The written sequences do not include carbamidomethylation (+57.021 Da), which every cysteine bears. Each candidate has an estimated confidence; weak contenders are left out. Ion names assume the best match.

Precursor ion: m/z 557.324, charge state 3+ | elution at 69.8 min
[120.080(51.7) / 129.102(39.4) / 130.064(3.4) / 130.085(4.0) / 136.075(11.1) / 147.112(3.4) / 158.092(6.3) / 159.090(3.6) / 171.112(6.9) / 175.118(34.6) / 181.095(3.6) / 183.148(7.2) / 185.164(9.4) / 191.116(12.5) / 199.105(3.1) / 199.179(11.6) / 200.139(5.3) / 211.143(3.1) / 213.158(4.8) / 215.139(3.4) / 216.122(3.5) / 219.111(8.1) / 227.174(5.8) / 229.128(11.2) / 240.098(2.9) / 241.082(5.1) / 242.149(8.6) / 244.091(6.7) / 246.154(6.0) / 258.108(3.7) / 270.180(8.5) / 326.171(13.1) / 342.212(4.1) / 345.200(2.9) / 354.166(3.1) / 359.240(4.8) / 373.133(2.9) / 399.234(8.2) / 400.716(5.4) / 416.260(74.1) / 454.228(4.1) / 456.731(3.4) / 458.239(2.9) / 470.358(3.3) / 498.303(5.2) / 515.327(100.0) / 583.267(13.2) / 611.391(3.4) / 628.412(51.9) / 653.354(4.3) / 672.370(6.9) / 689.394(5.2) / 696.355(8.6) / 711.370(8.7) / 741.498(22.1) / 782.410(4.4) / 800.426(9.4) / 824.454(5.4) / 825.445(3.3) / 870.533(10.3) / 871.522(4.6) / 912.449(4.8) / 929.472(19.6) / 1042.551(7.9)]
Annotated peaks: y1 +R (175.118); y2 +A (246.154); y3 +L (359.240); y4 +G (416.260); y5 +V (515.327); y6 +I (628.412); y7 +L (741.498); y8 +E (870.533); b2 +FA (219.111); b6 (672.370); b7 +Q (800.426); b7^2 (400.716); b8 +E (929.472); b9 +L (1042.551); y1-17 (158.092); y2-17 (229.128); y3-17 (342.212); y4-17 (399.234); y5-17 (498.303); y6-17 (611.391); b7-18 (782.410); b8-17 (912.449); b8-17^2 (456.731); a2 (191.116); int(GL) (171.112); int(PL-28) (183.148); int(IV-28) (185.164); int(LI-28) (199.179); int(AK) (200.139); int(PL) (211.143); int(IV) (213.158); int(LI) (227.174); int(QE-18) (240.098); int(GLA) (242.149); int(DQ) (244.091); int(QE) (258.108); int(IVG) (270.180); int(PLD) (326.171); int(DQE) (373.133); int(PLDQ) (454.228); int(PLDQE) (583.267); int(PLDQEL) (696.355); F immonium (120.080)
Top candidate: FAKPLDQELIVGLAR
Assignment confidence: 99%
Modifications: none; Molecular formula: C77H128N20O21; Calculated monoisotopic mass: 1668.9563 Da; Explained intensity: 83%; Cleavages seen: 10 of 14; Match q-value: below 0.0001; Taxon: Nitrospira moscoviensis; Residues the ladder does not order: F1-A2, K3-D6

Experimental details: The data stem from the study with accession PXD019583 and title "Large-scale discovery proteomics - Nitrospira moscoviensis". Organism of origin: Nitrospira moscoviensis. Experimental condition: run type: fraction series; strain: M-1; genome: NZ_CP011801.1; material: cells; medium: NOB mineral salts medium with nitrite; setting: membrane bioreactor, steady state; extract: soluble protein fraction, high pH reversed-phase fractionated; fraction: high pH fraction 8. For digestion, trypsin was used. Acquisition instrument: Q Exactive.